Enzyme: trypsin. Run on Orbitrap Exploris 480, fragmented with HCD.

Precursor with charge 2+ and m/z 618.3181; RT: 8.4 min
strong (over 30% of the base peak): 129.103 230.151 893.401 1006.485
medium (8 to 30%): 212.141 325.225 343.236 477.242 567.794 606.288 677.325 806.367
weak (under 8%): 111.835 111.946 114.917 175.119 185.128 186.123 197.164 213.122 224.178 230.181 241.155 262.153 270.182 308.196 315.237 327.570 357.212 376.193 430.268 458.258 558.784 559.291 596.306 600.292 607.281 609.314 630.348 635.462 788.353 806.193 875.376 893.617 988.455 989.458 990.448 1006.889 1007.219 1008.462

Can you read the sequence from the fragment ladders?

The neutral mass is 1234.622 Da for the 2+ precursor at m/z 618.3181.

Beginning at water plus a proton (19.018), read the y ions from the C-terminus:
y1 175.119: +156.101 = R
y2 262.153: +87.034 = S
y3 376.193: +114.040 = N
y4 477.242: +101.049 = T
y5 606.288: +129.046 = E
y6 677.325: +71.037 = A
y7 806.367: +129.042 = E
y8 893.401: +87.034 = S
y9 1006.485: +113.084 = L/I
Interval from the last y ion to the full peptide (MH+): 229.14 = a gap that may be K + T (this step gives no order)

Here is the b series, read from the N-terminus and starting from a proton (1.007):
b2 230.151: +229.144 = a gap that may be K + T (this step gives no order)
b3 343.236: +113.085 = L/I
b4 430.268: +87.032 = S
b6 630.348: +200.080 = a gap that may be A + E, or C + P (this step gives no order)

So far the sequence reads {229.144}LSEAETNSR, with masses in place of the unread parts. I and L are not distinguished.

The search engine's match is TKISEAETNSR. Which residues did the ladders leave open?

Gap 229.144 -> TK (229.143)
The peptide's calculated mass is 1234.615 Da.

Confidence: 0.99
Peak identities: 175.12 y1, 262.15 y2, 376.19 y3, 477.24 y4, 606.29 y5, 677.33 y6, 806.37 y7, 893.40 y8, 1006.49 y9, 567.79 y10^2+, 230.15 b2, 343.24 b3, 430.27 b4, 630.35 b6, 788.35 y7-H2O, 989.46 y9-NH3, 558.78 y10-H2O^2+, 212.14 b2-H2O, 213.12 b2-NH3, 325.23 b3-H2O, 315.24 a3, 609.31 p-H2O^2+